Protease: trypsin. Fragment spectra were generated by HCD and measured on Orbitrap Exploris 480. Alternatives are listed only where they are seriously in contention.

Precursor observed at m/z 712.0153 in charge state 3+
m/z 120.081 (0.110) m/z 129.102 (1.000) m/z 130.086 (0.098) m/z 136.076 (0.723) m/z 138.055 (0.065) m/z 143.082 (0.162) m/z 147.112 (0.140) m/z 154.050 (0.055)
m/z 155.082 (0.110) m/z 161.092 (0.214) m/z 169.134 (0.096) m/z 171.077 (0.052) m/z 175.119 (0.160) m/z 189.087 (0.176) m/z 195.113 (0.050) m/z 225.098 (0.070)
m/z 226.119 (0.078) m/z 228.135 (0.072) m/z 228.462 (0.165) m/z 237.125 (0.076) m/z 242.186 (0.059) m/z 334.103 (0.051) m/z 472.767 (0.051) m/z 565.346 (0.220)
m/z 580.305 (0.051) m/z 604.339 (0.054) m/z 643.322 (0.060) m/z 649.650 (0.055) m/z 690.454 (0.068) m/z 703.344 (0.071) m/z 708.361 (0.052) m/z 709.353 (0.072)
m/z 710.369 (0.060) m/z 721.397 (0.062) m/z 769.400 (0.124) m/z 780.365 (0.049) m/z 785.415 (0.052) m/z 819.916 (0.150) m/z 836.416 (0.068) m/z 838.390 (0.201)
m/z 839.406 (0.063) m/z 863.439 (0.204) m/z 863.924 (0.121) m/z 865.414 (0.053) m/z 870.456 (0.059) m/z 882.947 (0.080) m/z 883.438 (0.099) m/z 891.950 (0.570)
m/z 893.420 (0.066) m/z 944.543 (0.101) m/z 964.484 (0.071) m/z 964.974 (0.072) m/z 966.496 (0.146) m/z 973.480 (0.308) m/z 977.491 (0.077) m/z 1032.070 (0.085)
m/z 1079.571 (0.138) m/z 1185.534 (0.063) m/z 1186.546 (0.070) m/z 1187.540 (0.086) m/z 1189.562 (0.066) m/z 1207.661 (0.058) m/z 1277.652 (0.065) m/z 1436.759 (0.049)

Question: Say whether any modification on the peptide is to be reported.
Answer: No, there is none to report.

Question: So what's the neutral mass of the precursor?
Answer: Applying (m/z − 1.00728) × 3 yields 2133.024 Da.

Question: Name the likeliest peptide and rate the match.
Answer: STYGSTTNDKLKEEELYR (firm)

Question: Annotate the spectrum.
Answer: Imm-Y at 136.076 | a2 at 161.092 | b2-H2O at 171.077 | y1 at 175.119 | b2 at 189.087 | internal KL at 242.186 | y4 at 580.305 | y9^2 at 604.339 | y5 at 709.353 | y11-NH3^2 at 710.369 | y12^2 at 769.400 | y13^2 at 819.916 | y6 at 838.390 | y14^2 at 863.439 | y15-H2O^2 at 882.947 | y15-NH3^2 at 883.438 | y15^2 at 891.950 | y16-H2O^2 at 964.484 | y16-NH3^2 at 964.974 | y7 at 966.496 | y16^2 at 973.480 | y8 at 1079.571 | y9 at 1207.661 | y11 at 1436.759